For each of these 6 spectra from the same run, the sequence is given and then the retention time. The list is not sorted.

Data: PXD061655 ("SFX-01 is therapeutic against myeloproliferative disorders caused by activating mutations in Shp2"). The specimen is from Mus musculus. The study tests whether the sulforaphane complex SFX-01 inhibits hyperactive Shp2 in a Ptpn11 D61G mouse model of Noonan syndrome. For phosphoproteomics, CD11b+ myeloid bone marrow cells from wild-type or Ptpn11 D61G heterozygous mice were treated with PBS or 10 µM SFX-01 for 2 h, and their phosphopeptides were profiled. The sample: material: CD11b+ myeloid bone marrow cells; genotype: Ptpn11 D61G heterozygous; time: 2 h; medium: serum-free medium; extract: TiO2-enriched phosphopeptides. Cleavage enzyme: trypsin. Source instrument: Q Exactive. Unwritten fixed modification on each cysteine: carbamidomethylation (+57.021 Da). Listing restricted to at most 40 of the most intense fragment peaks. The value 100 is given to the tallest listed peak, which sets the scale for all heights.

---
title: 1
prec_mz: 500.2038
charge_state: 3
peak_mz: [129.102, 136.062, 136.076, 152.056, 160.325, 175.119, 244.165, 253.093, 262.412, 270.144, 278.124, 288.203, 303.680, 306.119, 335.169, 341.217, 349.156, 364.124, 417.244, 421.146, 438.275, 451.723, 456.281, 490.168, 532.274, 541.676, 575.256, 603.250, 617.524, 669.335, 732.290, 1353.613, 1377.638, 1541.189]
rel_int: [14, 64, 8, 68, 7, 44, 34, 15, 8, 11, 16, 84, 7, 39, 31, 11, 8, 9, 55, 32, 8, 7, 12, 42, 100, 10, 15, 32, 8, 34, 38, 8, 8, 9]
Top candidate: (pyro)-QGHDS(ph)LEHDELR
Confidence: 99%
Ions assigned: {"y1": 175.119, "int HD": 253.093, "a3": 278.124, "y2": 288.203, "b3": 306.119, "y5 2+": 335.169, "y3": 417.244, "b4": 421.146, "b5-H3PO4": 490.168, "y4": 532.274, "b9 2+": 541.676, "b6-H3PO4": 603.250, "y5": 669.335, "b7-H3PO4": 732.290}
tR = 35.7 min

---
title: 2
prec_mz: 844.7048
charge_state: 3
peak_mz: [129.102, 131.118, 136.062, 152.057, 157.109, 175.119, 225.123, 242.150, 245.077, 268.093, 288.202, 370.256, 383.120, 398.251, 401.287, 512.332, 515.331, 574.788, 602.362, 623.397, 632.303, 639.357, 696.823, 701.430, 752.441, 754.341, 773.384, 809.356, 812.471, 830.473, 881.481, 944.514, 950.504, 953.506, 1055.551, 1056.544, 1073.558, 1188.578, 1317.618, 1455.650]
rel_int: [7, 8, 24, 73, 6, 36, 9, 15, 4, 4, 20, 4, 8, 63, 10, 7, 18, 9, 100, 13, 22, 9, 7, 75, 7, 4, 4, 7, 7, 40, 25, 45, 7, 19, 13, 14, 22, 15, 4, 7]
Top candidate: LQRPKEES(ph)S(ph)EDENEVSNILR
Confidence: 99%
Ions assigned: {"y1-H2O": 157.109, "y1": 175.119, "b2-NH3": 225.123, "b2": 242.150, "int ED": 245.077, "y2": 288.202, "a3": 370.256, "b3": 398.251, "y3": 401.287, "y4": 515.331, "y5": 602.362, "b5": 623.397, "y6": 701.430, "b6": 752.441, "y7": 830.473, "b7": 881.481, "y8": 944.514, "b8-H3PO4": 950.504, "y9-H2O": 1055.551, "y9": 1073.558, "y10": 1188.578, "y11": 1317.618}
tR = 47.6 min

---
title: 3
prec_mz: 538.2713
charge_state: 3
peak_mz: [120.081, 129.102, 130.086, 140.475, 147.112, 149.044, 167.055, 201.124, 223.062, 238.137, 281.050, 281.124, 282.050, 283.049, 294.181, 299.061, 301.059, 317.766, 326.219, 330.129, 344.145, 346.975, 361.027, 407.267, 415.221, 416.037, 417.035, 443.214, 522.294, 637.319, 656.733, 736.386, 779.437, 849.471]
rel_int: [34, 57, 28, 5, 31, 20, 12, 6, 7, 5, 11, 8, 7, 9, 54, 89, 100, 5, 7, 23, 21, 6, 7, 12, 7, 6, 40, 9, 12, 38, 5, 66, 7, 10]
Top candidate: KKS(ph)PNELVDDLFK
Confidence: 99%
Ions assigned: {"imm(F)": 120.081, "b2 2+": 129.102, "y1-NH3": 130.086, "y1": 147.112, "y2": 294.181, "b3-H3PO4": 326.219, "int VDD": 330.129, "int DDL": 344.145, "y3": 407.267, "int LVDD": 443.214, "y4": 522.294, "y5": 637.319, "y6": 736.386, "b7-H3PO4": 779.437, "y7": 849.471}
tR = 51.8 min

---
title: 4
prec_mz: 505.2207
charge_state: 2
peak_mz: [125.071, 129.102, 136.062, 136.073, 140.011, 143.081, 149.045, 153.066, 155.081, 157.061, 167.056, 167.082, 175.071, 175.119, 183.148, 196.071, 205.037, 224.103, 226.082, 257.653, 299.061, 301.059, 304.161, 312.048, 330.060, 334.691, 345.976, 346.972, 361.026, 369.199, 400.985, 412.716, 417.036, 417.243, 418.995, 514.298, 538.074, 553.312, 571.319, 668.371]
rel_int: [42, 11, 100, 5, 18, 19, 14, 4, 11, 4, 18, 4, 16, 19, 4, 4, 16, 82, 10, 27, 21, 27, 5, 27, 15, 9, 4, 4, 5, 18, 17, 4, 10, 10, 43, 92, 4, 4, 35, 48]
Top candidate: SSS(ph)PGPIER
Confidence: 99%
Ions assigned: {"b2-H2O": 157.061, "b2": 175.071, "y1": 175.119, "y4 2+": 257.653, "y2": 304.161, "y6 2+": 334.691, "y7-H3PO4 2+": 369.199, "y8-H3PO4 2+": 412.716, "y3": 417.243, "y4": 514.298, "y5-H2O": 553.312, "y5": 571.319, "y6": 668.371}
tR = 29.3 min

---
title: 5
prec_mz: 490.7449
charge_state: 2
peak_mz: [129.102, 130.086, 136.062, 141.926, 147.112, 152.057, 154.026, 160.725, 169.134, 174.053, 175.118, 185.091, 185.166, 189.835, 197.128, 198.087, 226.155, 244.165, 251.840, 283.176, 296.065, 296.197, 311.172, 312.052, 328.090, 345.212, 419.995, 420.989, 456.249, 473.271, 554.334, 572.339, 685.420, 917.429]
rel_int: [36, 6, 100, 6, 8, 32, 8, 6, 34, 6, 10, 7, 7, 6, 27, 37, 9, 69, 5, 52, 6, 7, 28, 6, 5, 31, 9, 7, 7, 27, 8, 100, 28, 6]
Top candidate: GGT(ph)LVQTPK
Confidence: 99%
Ions assigned: {"y1-H2O": 129.102, "y1-NH3": 130.086, "y1": 147.112, "b3-H3PO4": 198.087, "y2-H2O": 226.155, "y2": 244.165, "b3": 296.065, "b4-H3PO4": 311.172, "y3": 345.212, "y4-NH3": 456.249, "y4": 473.271, "y5": 572.339, "y6": 685.420}
tR = 35.3 min

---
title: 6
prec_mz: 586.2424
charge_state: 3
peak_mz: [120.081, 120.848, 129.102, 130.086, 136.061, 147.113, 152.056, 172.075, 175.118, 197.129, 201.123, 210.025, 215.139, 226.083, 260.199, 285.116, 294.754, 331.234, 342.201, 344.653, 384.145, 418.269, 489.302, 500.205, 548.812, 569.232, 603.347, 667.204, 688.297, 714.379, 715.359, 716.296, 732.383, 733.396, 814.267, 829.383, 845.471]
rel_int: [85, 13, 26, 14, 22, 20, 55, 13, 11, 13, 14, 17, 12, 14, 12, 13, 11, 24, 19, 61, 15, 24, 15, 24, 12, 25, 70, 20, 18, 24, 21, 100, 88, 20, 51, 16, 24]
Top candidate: S(ph)RCNS(ph)FIENASALK
Confidence: 99%
Ions assigned: {"imm(F)": 120.081, "y1-H2O": 129.102, "y1-NH3": 130.086, "y1": 147.113, "y4-NH3 2+": 201.123, "y2": 260.199, "y3": 331.234, "y4": 418.269, "y5": 489.302, "b4-H3PO4": 500.205, "y6": 603.347, "b5-H3PO4": 667.204, "y7-H2O": 714.379, "y7-NH3": 715.359, "y7": 732.383, "b6-H3PO4": 814.267, "y8": 845.471}
tR = 50.7 min